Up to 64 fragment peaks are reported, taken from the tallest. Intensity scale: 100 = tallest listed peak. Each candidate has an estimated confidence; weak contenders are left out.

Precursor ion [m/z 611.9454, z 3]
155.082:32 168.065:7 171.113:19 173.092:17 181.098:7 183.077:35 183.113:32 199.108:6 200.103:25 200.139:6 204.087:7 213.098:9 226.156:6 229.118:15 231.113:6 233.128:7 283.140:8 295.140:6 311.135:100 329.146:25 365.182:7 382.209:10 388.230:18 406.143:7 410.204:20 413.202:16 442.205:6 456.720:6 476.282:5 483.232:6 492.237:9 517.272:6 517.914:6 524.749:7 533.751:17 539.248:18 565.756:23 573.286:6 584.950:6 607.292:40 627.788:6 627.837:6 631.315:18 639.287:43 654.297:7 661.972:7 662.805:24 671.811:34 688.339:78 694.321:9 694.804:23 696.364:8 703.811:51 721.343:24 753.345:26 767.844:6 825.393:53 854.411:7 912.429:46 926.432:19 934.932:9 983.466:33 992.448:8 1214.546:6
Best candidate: EAQVEFM[+15.9949]ASHGNEAARA
Confidence: 0.99
Competing matches: -
Modifications: oxidation on M7
Elemental formula: C75H116N24O28S
Mass error: +1.7 ppm
Explained intensity: 71%
Bonds covered: 11 of 16
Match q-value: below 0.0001
From protein: ArfGAP with dual PH domains 1 (Adap1, E9PY16)
Organism: Mus musculus
Precursor neutral mass: 1832.814 Da
Order not fixed by the main ion series: E1-Q3, A14-A17
Matched peaks: 173.092 = a2; 183.077 = b2-H2O; 200.103 = internal AQ; 229.118 = internal VE; 311.135 = b3-H2O; 329.146 = b3; 388.230 = y4; 410.204 = b4-H2O; 413.202 = y8++; 456.720 = y9++; 483.232 = y10-H2O++; 492.237 = y10++; 517.272 = y5; 533.751 = y11-CH4SO++; 539.248 = b5-H2O; 565.756 = y11++; 607.292 = y12-CH4SO++; 631.315 = y6; 639.287 = y12++; 671.811 = y13-CH4SO++; 688.339 = y7; 694.804 = y13-H2O++; 703.811 = y13++; 721.343 = y14-CH4SO++; 753.345 = y14++; 825.393 = y8; 912.429 = y9; 983.466 = y10

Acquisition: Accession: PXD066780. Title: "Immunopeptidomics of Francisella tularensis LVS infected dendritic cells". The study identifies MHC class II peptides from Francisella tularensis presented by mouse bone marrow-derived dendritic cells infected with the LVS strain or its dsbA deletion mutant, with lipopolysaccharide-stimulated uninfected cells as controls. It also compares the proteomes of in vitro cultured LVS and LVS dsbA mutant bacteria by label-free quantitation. Keep in mind that nobody digested this sample with a protease before measuring it. Instrument | Q Exactive.